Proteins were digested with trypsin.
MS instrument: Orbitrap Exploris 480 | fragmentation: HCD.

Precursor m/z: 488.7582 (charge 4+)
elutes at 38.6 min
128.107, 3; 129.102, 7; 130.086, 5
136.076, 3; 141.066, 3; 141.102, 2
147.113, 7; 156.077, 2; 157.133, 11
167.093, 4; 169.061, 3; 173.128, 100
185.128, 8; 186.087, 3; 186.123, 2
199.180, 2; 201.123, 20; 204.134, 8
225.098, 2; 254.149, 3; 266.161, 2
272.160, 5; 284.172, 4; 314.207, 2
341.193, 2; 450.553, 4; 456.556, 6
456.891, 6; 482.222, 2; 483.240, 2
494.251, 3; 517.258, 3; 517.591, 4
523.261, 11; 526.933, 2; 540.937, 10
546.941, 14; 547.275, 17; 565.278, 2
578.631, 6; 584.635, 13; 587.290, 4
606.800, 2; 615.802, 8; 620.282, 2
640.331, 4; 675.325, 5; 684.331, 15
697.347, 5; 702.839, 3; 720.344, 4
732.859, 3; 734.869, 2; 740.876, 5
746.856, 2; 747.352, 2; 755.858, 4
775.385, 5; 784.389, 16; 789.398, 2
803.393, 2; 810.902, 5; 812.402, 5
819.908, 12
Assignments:
ion	m/z
y1 +K	147.113
y2 +H	284.172
y4 +H(cam)S	565.278
y10²⁺	615.802
y11²⁺ +H	684.331
y11³⁺	456.556
y12²⁺ +L	740.876
y12³⁺	494.251
y13²⁺ +S	784.389
y13³⁺	523.261
y14²⁺ +A	819.908
y14³⁺	546.941
y15³⁺ +L	584.635
b2 +SL	201.123
b3 +L	314.207
y1-H2O	129.102
y1-NH3	130.086
y2-H2O	266.161
y4-H2O	547.275
y10-H2O²⁺	606.800
y11-H2O²⁺	675.325
y13-H2O²⁺	775.385
y14-H2O²⁺	810.902
a2	173.128
internal-LA-CO	157.133
internal-LA	185.128
internal-SH	225.098
internal-LAS-H2O	254.149
internal-LAS	272.160
imm(Y)	136.076
y11³⁺ M+1	456.891
Putative IDs:
  SLLASLHTSRSAYH(cam)SHK (50%)
  SLLASLHTSRSAYHSH(cam)K (15%)